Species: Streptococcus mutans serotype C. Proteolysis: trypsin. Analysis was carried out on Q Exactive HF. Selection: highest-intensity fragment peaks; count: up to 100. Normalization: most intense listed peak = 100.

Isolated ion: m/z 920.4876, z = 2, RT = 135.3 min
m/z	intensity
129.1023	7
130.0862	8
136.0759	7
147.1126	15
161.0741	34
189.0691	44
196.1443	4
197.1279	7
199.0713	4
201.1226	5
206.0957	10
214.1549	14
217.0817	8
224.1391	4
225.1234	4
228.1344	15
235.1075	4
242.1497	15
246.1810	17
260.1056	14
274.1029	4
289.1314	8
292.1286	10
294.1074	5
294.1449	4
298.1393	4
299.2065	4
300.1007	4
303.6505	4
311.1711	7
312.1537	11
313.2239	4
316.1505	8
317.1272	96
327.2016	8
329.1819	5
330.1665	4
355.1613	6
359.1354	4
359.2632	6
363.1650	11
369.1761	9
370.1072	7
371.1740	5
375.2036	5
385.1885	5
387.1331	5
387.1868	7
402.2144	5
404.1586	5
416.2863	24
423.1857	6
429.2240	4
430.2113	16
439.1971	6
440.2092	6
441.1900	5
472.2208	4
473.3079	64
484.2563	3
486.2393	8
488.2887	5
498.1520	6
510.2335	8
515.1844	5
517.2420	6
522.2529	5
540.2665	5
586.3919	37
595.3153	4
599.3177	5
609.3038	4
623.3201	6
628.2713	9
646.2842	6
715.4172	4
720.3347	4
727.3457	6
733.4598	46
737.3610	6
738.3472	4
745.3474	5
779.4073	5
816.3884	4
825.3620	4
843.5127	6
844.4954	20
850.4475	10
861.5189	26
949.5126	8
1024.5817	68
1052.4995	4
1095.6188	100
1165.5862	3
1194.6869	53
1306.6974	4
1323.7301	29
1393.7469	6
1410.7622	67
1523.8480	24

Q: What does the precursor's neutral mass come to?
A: First m/z − 1.00728, then × 2: 1838.961 Da.

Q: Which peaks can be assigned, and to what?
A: [(129.1023, "y1-H2O"), (130.0862, "y1-NH3"), (136.0759, "immonium Y"), (147.1126, "y1"), (161.0741, "a2"), (189.0691, "b2"), (199.0713, "SE-H2O internal"), (201.1226, "LS internal"), (214.1549, "QL-CO internal"), (217.0817, "SE internal"), (228.1344, "LGG internal"), (235.1075, "AY internal"), (242.1497, "QL internal"), (246.1810, "y2"), (260.1056, "MQ internal"), (289.1314, "a3"), (292.1286, "YQ internal"), (298.1393, "SEV-H2O internal"), (300.1007, "b3-NH3"), (311.1711, "QLS-H2O internal"), (312.1537, "LSE-H2O internal"), (316.1505, "SEV internal"), (317.1272, "b3"), (327.2016, "GGLV internal"), (329.1819, "QLS internal"), (330.1665, "LSE internal"), (359.2632, "y3"), (363.1650, "AYQ internal"), (375.2036, "FLGG internal"), (387.1868, "SEVA internal"), (402.2144, "a4"), (416.2863, "y4"), (430.2113, "b4"), (439.1971, "YQF internal"), (473.3079, "y5"), (510.2335, "AYQF internal"), (517.2420, "b5"), (586.3919, "y6"), (628.2713, "b6-H2O"), (646.2842, "b6"), (727.3457, "b7-H2O"), (733.4598, "y7"), (745.3474, "b7"), (816.3884, "b8"), (844.4954, "y8-NH3"), (861.5189, "y8"), (1024.5817, "y9"), (1095.6188, "y10"), (1194.6869, "y11"), (1306.6974, "y12-NH3"), (1323.7301, "y12"), (1393.7469, "y13-NH3"), (1410.7622, "y13"), (1523.8480, "y14")]

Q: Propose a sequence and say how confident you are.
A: GMQLSEVAYQFLGGLVK (99%)

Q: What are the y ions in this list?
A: y1, y2, y3, y4, y5, y6, y7, y8, y9, y10, y11, y12, y13 and y14.

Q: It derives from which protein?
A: Glutamine synthetase (glnA, A0AAX1K149), residues 268 to 284.

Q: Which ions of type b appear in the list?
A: b2, b3, b4, b5, b6, b7 and b8.

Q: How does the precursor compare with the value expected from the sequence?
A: Expected m/z 920.4873; deviation +0.3 ppm.